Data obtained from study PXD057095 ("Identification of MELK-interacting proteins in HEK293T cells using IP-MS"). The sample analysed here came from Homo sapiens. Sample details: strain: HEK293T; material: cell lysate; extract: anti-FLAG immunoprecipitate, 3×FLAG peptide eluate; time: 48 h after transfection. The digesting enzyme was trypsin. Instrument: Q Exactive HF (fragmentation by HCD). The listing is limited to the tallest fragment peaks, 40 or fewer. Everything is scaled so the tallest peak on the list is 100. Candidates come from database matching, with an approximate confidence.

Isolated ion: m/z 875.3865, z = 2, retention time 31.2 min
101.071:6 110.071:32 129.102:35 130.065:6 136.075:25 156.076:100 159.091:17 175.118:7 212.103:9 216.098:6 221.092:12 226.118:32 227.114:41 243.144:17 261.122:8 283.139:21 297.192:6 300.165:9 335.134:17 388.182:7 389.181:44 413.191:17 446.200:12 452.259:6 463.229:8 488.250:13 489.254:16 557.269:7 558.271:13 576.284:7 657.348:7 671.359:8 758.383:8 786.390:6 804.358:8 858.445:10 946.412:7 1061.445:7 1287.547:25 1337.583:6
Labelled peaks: 156.08 = y1 +H, 227.11 = y2 +A, 413.19 = y3 +W, 786.39 = y6 +PYL, 946.41 = y7 +C(cam), 1287.55 = y10 +PED, 221.09 = b2 +YG, 335.13 = b3 +N, 463.23 = b4 +K, 804.36 = b7 +PED, 1061.45 = b9 +C(cam)P, 1337.58 = b11 +YL, 446.20 = b4-NH3, 243.14 = internal NK, 261.12 = internal PY, 300.17 = internal GNK, 110.07 = imm(H), 136.08 = imm(Y), 159.09 = imm(W)
Sequence: YGNKPEDC(cam)PYLWAH
Estimated probability: 99%
Cleavages seen: 9 of 13 | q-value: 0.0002 | Protein match: Glycogen debranching enzyme (AGL, P35573) | Residues: 495-508 | Organism: Homo sapiens | Order not shown by the fragments: Y1-G2, P5-D7, Y10-L11